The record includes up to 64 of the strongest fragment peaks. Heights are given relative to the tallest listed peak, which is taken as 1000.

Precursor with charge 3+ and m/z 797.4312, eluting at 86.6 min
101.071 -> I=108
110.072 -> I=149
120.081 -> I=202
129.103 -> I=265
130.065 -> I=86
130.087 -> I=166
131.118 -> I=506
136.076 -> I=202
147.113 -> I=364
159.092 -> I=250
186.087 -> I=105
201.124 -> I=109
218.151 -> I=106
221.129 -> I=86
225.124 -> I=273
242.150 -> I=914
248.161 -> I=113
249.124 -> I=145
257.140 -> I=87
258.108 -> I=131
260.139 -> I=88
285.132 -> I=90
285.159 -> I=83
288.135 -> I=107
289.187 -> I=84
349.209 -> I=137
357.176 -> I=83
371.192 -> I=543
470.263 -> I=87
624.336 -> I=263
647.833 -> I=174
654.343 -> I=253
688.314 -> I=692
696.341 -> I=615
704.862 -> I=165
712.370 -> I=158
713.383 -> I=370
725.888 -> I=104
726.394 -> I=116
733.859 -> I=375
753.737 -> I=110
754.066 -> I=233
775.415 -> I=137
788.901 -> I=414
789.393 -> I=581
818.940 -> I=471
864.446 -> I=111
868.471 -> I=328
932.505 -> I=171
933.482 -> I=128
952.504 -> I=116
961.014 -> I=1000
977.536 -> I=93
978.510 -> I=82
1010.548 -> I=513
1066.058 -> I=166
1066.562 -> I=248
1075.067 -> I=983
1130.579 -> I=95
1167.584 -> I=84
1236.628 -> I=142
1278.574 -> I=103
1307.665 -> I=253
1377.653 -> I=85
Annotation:
| m/z | ion |
|---|---|
| 147.113 | y1 |
| 248.161 | y2 |
| 349.209 | y3 |
| 624.336 | y5 |
| 725.888 | y13^2+ |
| 775.415 | y14^2+ |
| 818.940 | y15^2+ |
| 868.471 | y16^2+ |
| 932.505 | y17^2+ |
| 961.014 | y18^2+ |
| 1010.548 | y19^2+ |
| 1075.067 | y20^2+ |
| 242.150 | b2 |
| 371.192 | b3 |
| 470.263 | b4 |
| 129.103 | y1-18 |
| 130.087 | y1-17 |
| 952.504 | y18-17^2+ |
| 1066.058 | y20-18^2+ |
| 1066.562 | y20-17^2+ |
| 1130.579 | y21-17^2+ |
| 225.124 | b2-17 |
| 186.087 | internal GQ |
| 201.124 | internal SL |
| 258.108 | internal QE |
| 285.159 | internal VGQ |
| 357.176 | internal QEV |
| 101.071 | imm Q |
| 120.081 | imm F |
| 726.394 | y13^2+ isotope |
Top candidate: LQEVGQVSVSLQRAVGDFQTTK
Posterior probability: 99%
Alternative assignments: none
Modifications: none; Monoisotopic mass: 2389.2601 Da; Precursor error: +4.9 ppm; Matched intensity: 54%; Backbone bonds with an ion: 12 of 21; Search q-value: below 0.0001; Source protein: Integrin alpha-V (Itgav, P43406); Protein positions: 339-360; Observed mass: 2389.272 Da; Order not fixed by the main ion series: L1-Q2, S10-D17, F18-Q19

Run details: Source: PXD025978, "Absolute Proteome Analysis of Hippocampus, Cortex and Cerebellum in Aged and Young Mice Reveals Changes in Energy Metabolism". Source species: Mus musculus. Protease: trypsin. The spectra come from Q Exactive HF, and fragmentation was by HCD.